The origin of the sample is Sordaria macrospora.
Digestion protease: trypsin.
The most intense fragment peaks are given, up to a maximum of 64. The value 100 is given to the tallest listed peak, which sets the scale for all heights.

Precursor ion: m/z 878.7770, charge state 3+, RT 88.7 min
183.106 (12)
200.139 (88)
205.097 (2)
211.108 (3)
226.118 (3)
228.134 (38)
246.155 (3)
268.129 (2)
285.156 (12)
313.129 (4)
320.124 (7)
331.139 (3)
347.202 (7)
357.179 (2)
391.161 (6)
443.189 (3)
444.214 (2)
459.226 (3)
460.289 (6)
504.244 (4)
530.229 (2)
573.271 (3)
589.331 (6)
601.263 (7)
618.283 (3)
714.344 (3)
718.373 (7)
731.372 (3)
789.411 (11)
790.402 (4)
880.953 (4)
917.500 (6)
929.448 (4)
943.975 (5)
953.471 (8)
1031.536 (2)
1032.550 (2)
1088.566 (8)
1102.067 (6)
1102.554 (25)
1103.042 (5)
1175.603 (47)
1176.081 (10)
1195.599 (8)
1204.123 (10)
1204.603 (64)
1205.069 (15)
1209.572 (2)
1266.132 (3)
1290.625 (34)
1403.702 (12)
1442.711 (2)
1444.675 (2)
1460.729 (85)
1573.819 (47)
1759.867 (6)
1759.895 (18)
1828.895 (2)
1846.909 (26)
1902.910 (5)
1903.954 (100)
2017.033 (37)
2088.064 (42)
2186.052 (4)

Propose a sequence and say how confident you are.
NIGFDALGSWLGLDSGNKAEEITAR
Conf.: near certain, 99%

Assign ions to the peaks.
[(1903.954, "y18"), (200.139, "a2"), (1460.729, "y14"), (1175.603, "y11"), (1573.819, "y15"), (2088.064, "y20"), (228.134, "b2"), (2017.033, "y19"), (1290.625, "y12"), (1846.909, "y17"), (1759.895, "y16"), (285.156, "b3"), (1403.702, "y13"), (789.411, "y7"), (1088.566, "y10"), (1195.599, "y23-NH3++"), (320.124, "int. GFD"), (718.373, "y6"), (601.263, "b6-NH3"), (347.202, "y3"), (391.161, "int. GFDA"), (589.331, "y5"), (460.289, "y4"), (1102.067, "y21++"), (917.500, "y8"), (943.975, "y18-NH3++"), (313.129, "int. GSW-H2O"), (2186.052, "y21-NH3"), (714.344, "b7-NH3"), (211.108, "b2-NH3"), (731.372, "b7"), (618.283, "b6"), (331.139, "int. GSW"), (246.155, "y2"), (357.179, "int. DALG"), (205.097, "int. GF"), (530.229, "b5-NH3"), (1828.895, "b18-NH3"), (268.129, "b3-NH3"), (1442.711, "b14-NH3"), (1031.536, "y9")]

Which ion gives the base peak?
The ion y18 gives the peak at m/z 1903.954; it corresponds to the last 18 residues (GSWLGLDSGNKAEEITAR), charge 1+.

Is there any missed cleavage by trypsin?
Cleavage was missed after K18, for a total of 1.